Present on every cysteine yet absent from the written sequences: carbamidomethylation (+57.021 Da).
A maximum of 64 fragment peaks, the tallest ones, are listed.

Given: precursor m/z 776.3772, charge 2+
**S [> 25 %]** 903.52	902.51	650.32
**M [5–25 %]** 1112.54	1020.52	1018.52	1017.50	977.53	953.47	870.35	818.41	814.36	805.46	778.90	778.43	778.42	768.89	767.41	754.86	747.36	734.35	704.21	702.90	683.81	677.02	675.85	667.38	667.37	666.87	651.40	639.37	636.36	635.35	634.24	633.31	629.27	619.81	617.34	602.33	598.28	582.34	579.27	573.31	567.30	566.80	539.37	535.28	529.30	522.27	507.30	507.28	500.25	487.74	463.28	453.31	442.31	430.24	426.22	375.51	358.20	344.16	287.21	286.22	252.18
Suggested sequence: GYGGSLDPGLLSMER
Confidence in the match: likely, 75%
Close rivals: something unlisted, long shot, 25%
Fragment assignments: 286.22 (y2-18), 287.21 (y2-17), 507.30 (a6), 522.27 (y4), 535.28 (b6), 617.34 (y5-18), 635.35 (y5), 636.36 (y5 isotope), 650.32 (b7), 651.40 (b7 isotope), 747.36 (b8), 767.41 (parent-18(2+)), 805.46 (y7), 902.51 (y8), 903.52 (y8 isotope), 1017.50 (y9), 1112.54 (y10-18)

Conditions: Sample from Saccharomyces cerevisiae. The sample: strain: BY4741; material: isolated vacuoles; genotype: vps35 deletion; time: stationary phase. The digesting enzyme was trypsin. Expect fragment mass errors of up to 0.5 m/z.